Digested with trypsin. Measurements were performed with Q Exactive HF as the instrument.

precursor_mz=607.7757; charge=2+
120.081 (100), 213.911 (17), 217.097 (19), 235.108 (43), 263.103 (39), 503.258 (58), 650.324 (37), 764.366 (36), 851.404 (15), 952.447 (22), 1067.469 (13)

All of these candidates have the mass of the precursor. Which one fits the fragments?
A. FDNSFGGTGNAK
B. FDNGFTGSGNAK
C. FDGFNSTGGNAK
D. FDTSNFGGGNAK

Selected: D, FDTSNFGGGNAK. Totals of matched b and y ions: 3 for A, 3 for B, 3 for C and 7 for D.

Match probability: 99%
Explained peaks:
ion	m/z
imm F	120.081
a(2)	235.108
b(2)	263.103
y(6)	503.258
y(7)	650.324
y(8)	764.366
y(9)	851.404
y(10)	952.447
y(11)	1067.469